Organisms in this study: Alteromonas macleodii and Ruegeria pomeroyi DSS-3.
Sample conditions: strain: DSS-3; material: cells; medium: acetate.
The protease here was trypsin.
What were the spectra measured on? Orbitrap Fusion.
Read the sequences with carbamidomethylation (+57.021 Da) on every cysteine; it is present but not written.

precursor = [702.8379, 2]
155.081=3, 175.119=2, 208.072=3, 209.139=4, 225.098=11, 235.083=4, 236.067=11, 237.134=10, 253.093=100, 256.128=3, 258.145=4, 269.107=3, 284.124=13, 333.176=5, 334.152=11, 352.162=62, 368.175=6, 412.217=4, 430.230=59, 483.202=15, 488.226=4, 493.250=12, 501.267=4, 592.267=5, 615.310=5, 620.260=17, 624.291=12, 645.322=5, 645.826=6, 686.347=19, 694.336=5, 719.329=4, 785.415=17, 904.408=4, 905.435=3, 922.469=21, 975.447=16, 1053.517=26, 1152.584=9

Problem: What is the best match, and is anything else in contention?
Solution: DHVMHVANAPGEK (0.99)

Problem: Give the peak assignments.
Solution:
333.176: y3
430.230: y4
501.267: y5
615.310: y6
686.347: y7
785.415: y8
922.469: y9
1053.517: y10
1152.584: y11
645.322: y12²⁺
253.093: b2
352.162: b3
483.202: b4
620.260: b5
719.329: b6
904.408: b8
975.447: b9
488.226: b9²⁺
258.145: y2-H2O
412.217: y4-H2O
235.083: b2-H2O
334.152: b3-H2O
225.098: a2
592.267: a5
155.081: int PG
209.139: int HV-CO
237.134: int HV
269.107: int MH
284.124: int PGE
368.175: int HVM
645.826: y12²⁺ M+1